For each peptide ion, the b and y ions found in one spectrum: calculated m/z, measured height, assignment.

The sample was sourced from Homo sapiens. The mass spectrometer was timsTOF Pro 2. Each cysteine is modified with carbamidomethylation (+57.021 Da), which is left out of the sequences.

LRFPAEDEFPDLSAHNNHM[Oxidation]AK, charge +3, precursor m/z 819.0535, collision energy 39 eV
270.192	562	b(2)
365.185	567	y(3)
434.198	999	y(7)++
502.244	327	y(4)
569.775	672	y(10)++
675.815	519	y(12)++
730.330	413	y(6)
749.349	898	y(13)++
794.886	610	b(14)++
829.420	125	b(7)
867.389	461	y(7)
938.426	466	y(8)
958.463	653	b(8)
1025.458	274	y(9)
1138.542	226	y(10)
1350.622	216	y(12)

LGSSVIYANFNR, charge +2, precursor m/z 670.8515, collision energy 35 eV
289.162	286	y(2)
345.177	279	b(4)
436.230	226	y(3)
444.245	637	b(5)
550.273	205	y(4)
621.310	999	y(5)
720.393	374	b(7)
784.374	911	y(6)
791.430	460	b(8)
897.458	229	y(7)
996.526	169	y(8)
1083.558	165	y(9)
1170.590	176	y(10)
1227.612	112	y(11)

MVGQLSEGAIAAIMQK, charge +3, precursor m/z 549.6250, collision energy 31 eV
406.212	654	y(3)
416.196	999	b(4)
519.296	683	y(4)
529.280	906	b(5)
590.333	812	y(5)
616.312	718	b(6)
661.370	783	y(6)
745.355	520	b(7)
774.454	491	y(7)
802.376	374	b(8)
845.491	666	y(8)
873.413	432	b(9)
902.513	718	y(9)

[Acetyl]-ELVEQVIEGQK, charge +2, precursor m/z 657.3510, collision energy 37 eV
332.193	660	y(3)
574.320	999	y(5)
641.314	477	b(5)
673.388	820	y(6)
740.383	633	b(6)
930.489	687	y(8)
982.509	415	b(8)

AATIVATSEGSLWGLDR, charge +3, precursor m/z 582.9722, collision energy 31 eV
290.146	411	y(2)
460.251	999	y(4)
527.319	365	b(6)
646.318	246	y(12)++
646.331	381	y(5)
715.398	181	b(8)
759.415	296	y(6)
903.468	243	y(8)

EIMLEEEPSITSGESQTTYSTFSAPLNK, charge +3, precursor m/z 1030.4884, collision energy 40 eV
243.134	522	b(2)
374.174	550	b(3)
471.293	999	y(4)
487.258	290	b(4)
542.330	826	y(5)
564.290	335	y(10)++
616.301	484	b(5)
629.362	200	y(6)
745.344	373	b(6)
772.883	598	y(14)++
776.430	356	y(7)
874.386	373	b(7)
877.478	557	y(8)
959.955	432	y(18)++
964.510	463	y(9)
1016.497	605	y(19)++
1058.471	688	b(9)
1108.540	560	y(21)++
1127.573	474	y(10)
1171.555	287	b(10)
1272.603	432	b(11)